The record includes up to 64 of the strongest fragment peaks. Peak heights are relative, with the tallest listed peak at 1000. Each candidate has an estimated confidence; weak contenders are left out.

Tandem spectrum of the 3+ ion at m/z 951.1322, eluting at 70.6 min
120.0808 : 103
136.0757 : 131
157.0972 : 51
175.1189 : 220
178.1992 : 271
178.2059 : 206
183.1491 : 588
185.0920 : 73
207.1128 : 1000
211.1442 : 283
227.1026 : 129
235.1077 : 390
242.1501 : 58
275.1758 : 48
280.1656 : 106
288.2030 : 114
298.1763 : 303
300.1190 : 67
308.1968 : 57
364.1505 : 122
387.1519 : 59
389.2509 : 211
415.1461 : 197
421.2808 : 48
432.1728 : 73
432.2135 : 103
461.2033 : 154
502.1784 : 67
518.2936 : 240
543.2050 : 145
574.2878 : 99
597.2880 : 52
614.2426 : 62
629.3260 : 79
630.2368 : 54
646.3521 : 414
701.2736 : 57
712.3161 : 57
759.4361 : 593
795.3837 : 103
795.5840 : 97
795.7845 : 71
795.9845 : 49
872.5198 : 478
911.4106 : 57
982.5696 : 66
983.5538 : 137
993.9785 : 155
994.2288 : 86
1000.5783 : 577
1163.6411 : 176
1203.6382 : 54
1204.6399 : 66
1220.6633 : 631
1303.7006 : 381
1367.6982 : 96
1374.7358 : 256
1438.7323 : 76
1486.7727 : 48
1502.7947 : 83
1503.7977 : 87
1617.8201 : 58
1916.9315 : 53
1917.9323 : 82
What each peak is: 175.12 is y1; 288.20 is y2; 389.25 is y3; 518.29 is y4; 646.35 is y5; 759.44 is y6; 872.52 is y7; 1000.58 is y8; 1163.64 is y9; 1220.66 is y10; 1367.70 is y11; 1438.73 is y12; 235.11 is b2; 364.15 is b3; 461.20 is b4; 574.29 is b5; 629.33 is y5-NH3; 982.57 is y8-H2O; 983.55 is y8-NH3; 1203.64 is y10-NH3; 1303.70 is y11-CH4SO; 1374.74 is y12-CH4SO; 1502.79 is y13-CH4SO; 1617.82 is y14-CH4SO; 1916.93 is y17-CH4SO; 207.11 is a2; 157.10 is int. SP-CO; 183.15 is int. PL-CO; 185.09 is int. SP; 211.14 is int. PL; 227.10 is int. EP; 242.15 is int. QL; 280.17 is int. PIS-H2O; 298.18 is int. PIS; 300.12 is int. PSD; 308.20 is int. PLP; 387.15 is int. SPSD; 415.15 is int. PSDD; 421.28 is int. PLPI; 543.21 is int. PSDDQ; 597.29 is int. PISPSD; 614.24 is int. PSDDQA; 120.08 is immonium F; 136.08 is immonium Y; 1204.64 is y10-NH3 M+1; 1503.80 is y13-CH4SO M+1; 1917.93 is y17-CH4SO M+1
Likeliest peptide: SFEPLPISPSDDQAM(ox)GYQLLQETIR [confident, 99%]
Molecular formula: C125H195N31O43S
Theoretical neutral mass: 2850.3746 Da
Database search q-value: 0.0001
Source protein: N-fatty-acyl-amino acid synthase/hydrolase PM20D1 (Pm20d1, Q8C165)
Protein positions: 394-418
Protein's organism: Mus musculus
Precursor neutral mass: 2850.375 Da

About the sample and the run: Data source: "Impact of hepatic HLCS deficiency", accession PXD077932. Sample source (organism): Mus musculus. Digestion was done with trypsin. Fragmentation: HCD; instrument: Orbitrap Fusion Lumos.